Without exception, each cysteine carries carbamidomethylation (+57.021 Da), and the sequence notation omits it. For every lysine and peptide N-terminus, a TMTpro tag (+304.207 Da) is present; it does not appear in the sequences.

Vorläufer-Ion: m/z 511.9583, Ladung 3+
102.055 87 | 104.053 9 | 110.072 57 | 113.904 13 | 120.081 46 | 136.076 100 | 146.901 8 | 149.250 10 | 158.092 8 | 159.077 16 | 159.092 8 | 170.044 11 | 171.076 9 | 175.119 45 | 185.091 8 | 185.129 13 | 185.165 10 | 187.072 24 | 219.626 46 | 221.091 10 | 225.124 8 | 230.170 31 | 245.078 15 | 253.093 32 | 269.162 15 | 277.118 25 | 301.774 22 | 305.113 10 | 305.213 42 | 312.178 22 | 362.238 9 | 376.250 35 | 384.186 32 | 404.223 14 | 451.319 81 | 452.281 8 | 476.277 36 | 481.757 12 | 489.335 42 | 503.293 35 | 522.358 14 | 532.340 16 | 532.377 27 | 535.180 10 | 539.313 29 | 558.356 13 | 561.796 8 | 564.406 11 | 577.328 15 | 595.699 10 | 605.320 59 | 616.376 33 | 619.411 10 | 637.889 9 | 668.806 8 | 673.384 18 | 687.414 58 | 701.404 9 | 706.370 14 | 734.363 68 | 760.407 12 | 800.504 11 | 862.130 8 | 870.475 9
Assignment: GNEELALVQTR, probability 99%
Modified residues: only the fixed ones; Formula: C59[13C]7H113N17[15N]2O22; Precursor mass error: +3.1 ppm; Intensity explained: 35%; Cleavages seen: 9 of 10; Measured neutral mass: 1532.853 Da; Order not shown by the fragments: Q9-T10
Interpreted peaks:
175.119  y1
404.223  y3
503.293  y4
616.376  y5
687.414  y6
800.504  y7
362.238  b1
476.277  b2
605.320  b3
734.363  b4
158.092  y1-NH3
577.328  a3
706.370  a4
102.055  imm(E)
305.213  tag ion

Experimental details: Species sampled: Arabidopsis thaliana. Digestion enzyme: trypsin. Instrument: Q Exactive HF; fragmentation: HCD.